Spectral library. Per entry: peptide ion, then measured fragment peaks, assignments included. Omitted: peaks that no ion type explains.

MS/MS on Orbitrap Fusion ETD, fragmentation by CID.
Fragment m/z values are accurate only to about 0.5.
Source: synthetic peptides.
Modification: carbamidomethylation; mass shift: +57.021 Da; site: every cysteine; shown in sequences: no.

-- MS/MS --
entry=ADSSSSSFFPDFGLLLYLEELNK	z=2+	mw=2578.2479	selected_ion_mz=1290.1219
m/e	Rel. Int.	ion
503.33	25	y4
632.28	37	y5
745.45	83	y6
746.43	26	y6 isotope
751.35	28	b8-H2O
769.35	39	b8
898.34	89	b9-H2O
908.57	156	y7
909.48	68	y7 isotope
916.39	111	b9
917.47	39	b9 isotope
1021.57	130	y8
1022.58	55	y8 isotope
1128.45	22	b11
1134.65	93	y9
1135.64	58	y9 isotope
1247.78	78	y10
1248.69	40	y10 isotope
1275.57	35	b12
1304.76	111	y11
1305.72	69	y11 isotope
1445.61	31	b14
1446.66	21	b14 isotope
1451.83	74	y12
1452.83	61	y12 isotope
1540.76	22	b15-H2O
1558.72	43	b15
1559.76	30	b15 isotope
1566.86	31	y13
1567.85	27	y13 isotope
1645.95	20	y14-H2O
1646.85	30	y14-NH3
1653.85	27	b16-H2O
1654.78	21	b16-H2O isotope
1663.93	1000	y14
1664.89	819	y14 isotope
1671.75	42	b16
1672.75	39	b16 isotope
1810.85	265	y15
1811.90	271	y15 isotope
1834.79	32	b17
1835.79	31	b17 isotope
1947.84	19	b18
1957.91	43	y16
1958.95	55	y16 isotope
Posterior probability: 90%

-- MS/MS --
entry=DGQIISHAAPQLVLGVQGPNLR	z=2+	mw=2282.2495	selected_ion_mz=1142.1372
m/e	Rel. Int.	ion
556.35	70	y5
667.43	37	y6-NH3
684.44	90	y6
685.45	26	y6 isotope
733.43	62	b7-H2O
751.44	71	b7
783.52	33	y7
794.50	37	a8
804.47	48	b8-H2O
822.44	272	b8
835.46	53	y16++
840.51	175	y8
841.50	72	y8 isotope
865.47	38	a9
875.49	59	b9-H2O
879.20	89	y17++
893.49	462	b9
894.49	184	b9 isotope
953.60	200	y9
954.60	89	y9 isotope
992.25	48	y19++
1052.63	95	y10
1053.65	56	y10 isotope
1084.89	417	y21++
1118.62	32	b11
1165.71	43	y11
1231.69	52	b12
1232.62	26	b12 isotope
1330.75	112	b13
1331.73	70	b13 isotope
1373.78	27	y13-NH3
1374.74	26	y13-NH3 isotope
1390.83	1000	y13
1391.79	731	y13 isotope
1443.80	99	b14
1444.77	88	b14 isotope
1461.84	451	y14
1462.83	343	y14 isotope
1532.89	267	y15
1533.85	217	y15 isotope
1599.85	77	b16
1600.90	56	b16 isotope
1669.94	81	y16
1670.93	70	y16 isotope
1727.92	54	b17
1728.95	49	b17 isotope
1756.93	116	y17
1757.92	99	y17 isotope
Posterior probability: 99%

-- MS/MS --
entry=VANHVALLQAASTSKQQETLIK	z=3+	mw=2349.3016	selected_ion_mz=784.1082
m/e	Rel. Int.	ion
404.14	149	b4-H2O
422.24	103	b4
474.35	90	y4
521.26	197	b5
592.32	83	b6
705.39	88	b7
731.45	83	y6
746.49	141	b15++
818.51	86	b8
823.37	107	y15++
859.58	115	y7
880.12	182	y16++
915.67	1000	y17++
939.05	150	b18++
965.26	619	y18++
980.71	87	b19-H2O++
1033.70	153	y19++
1074.62	94	y9
1088.66	92	b11
1090.74	79	y20++
1102.71	107	b21++
1262.65	83	y11
Posterior probability: 99%